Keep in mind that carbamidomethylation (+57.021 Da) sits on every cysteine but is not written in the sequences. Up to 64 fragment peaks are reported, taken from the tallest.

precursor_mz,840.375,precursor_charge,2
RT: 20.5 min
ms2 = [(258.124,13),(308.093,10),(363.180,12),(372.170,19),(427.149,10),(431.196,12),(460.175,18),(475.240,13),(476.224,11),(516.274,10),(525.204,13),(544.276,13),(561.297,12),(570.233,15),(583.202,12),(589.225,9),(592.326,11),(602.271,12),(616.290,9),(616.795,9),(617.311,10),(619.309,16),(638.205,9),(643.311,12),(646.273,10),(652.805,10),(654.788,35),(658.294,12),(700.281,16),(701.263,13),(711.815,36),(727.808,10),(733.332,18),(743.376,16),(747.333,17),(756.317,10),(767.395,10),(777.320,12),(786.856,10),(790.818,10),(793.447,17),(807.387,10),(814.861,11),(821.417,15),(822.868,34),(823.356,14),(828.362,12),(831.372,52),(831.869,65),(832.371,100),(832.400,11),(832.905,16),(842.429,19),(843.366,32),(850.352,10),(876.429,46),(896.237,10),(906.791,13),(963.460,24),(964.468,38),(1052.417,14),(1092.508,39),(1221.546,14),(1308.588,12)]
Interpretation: WANSEESGTDKNWR (0.99)
Elemental formula: C71H102N22O26
Share of listed intensity explained: 45%
Backbone bonds with an ion: 8 of 13
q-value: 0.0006
Measured neutral mass: 1678.735 Da
Peaks accounted for: 258.12 (b2), 372.17 (b3), 475.24 (y3), 570.23 (b5-18), 602.27 (y10-18^2), 646.27 (y11-17^2), 654.79 (y11^2), 711.82 (y12^2), 747.33 (y13^2), 831.37 (prec-18^2), 831.87 (prec-17^2), 832.37 (prec-17^2 isotope), 876.43 (y7), 963.46 (y8), 1092.51 (y9), 1221.55 (y10), 1308.59 (y11)

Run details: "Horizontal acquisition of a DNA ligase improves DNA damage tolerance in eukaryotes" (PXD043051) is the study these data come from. The sample originates from Adineta vaga. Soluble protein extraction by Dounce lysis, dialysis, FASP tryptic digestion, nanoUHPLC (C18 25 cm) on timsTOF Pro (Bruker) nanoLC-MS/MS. Recorded for this sample: material: whole animal soluble protein extract. The proteins were cleaved with trypsin. The measurements were made on timsTOF Pro.